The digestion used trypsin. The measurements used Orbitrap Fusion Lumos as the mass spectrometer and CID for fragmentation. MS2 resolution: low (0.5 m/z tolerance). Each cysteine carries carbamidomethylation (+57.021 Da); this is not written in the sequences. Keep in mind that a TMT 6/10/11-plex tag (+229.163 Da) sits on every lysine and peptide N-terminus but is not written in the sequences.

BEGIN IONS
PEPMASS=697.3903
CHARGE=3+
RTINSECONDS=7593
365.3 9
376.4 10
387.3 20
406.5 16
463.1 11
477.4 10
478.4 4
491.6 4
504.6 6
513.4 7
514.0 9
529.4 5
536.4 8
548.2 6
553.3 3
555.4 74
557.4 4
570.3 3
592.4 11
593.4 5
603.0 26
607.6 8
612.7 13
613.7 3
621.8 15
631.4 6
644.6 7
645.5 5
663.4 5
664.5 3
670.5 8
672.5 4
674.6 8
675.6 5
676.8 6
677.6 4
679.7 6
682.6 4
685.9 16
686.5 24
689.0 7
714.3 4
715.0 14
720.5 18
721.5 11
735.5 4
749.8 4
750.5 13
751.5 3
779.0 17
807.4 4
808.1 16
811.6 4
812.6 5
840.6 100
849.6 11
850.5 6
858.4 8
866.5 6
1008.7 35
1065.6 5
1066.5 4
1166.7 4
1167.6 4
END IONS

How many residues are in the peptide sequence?
15 residues in total.

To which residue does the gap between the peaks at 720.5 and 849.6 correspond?
The match is glutamate (E): gap 129.1, residue mass 129.0.

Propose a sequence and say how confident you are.
  LLAFHLTSEEGADTK	very strong, 99%

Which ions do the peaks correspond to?
y5 720.5 | b10(2+) 685.9 | b5(2+) 406.5 | b9(2+) 621.8 | y6 849.6 | b6(2+) 463.1 | y5+i 721.5 | y3 592.4 | y2 477.4 | y1 376.4 | b4 674.6 | b7(2+) 513.4 | y6+i 850.5 | y4 663.4 | y3+i 593.4 | y8 1065.6 | y9 1166.7 | b5 811.6 | y2+i 478.4 | b13(2+) 807.4

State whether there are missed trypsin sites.
Zero.

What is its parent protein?
Rotatin (RTTN, Q86VV8), residues 778 to 792.